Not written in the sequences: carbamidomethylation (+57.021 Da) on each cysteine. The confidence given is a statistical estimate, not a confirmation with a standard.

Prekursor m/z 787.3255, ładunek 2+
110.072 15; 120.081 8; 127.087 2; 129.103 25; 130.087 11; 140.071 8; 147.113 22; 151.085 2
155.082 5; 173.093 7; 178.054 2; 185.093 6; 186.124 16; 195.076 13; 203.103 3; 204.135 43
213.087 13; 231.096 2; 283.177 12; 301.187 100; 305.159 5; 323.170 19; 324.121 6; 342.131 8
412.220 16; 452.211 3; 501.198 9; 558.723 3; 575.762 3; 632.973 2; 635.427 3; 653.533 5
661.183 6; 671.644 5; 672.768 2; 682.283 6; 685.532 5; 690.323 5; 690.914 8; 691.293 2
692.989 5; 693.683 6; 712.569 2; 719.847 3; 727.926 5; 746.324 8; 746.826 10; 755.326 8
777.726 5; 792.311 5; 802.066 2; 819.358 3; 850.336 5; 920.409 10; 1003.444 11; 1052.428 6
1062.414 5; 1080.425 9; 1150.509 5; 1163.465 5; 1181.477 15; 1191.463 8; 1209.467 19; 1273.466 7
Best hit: ETEFM(+15.99)TETHEPGK with a sodium ion in place of a proton (+21.982 Da); the site is not settled
How sure: 0.90
Precursor neutral mass: 1572.636 Da
Fragment ions: 147.113 -> y1; 204.135 -> y2; 301.187 -> y3; 452.211 -> y4; 690.323 -> y6; 819.358 -> y7; 920.409 -> y8; 231.096 -> b2; 1273.466 -> b10; 129.103 -> y1-H2O; 130.087 -> y1-NH3; 186.124 -> y2-H2O; 283.177 -> y3-H2O; 1003.444 -> y9-CH4SO; 1150.509 -> y10-CH4SO; 213.087 -> b2-H2O; 342.131 -> b3-H2O; 691.293 -> b6-CH4SO; 1209.467 -> b10-CH4SO; 203.103 -> a2; 755.326 -> precursor-CH4SO²⁺; 127.087 -> internal-PG-CO; 155.082 -> internal-PG; 110.072 -> H immonium; 120.081 -> F immonium

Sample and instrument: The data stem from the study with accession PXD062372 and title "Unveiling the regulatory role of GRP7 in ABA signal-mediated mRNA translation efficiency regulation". The origin of the sample is Arabidopsis thaliana. Conditions of this sample: material: seedlings, 3 days old; strain: Col-0; genotype: wild type (no FLAG tag); extract: anti-FLAG immunoprecipitate; method: in-gel digest, nanoLC-MS/MS Q Exactive. Digestion protease: trypsin. Fragmented using HCD.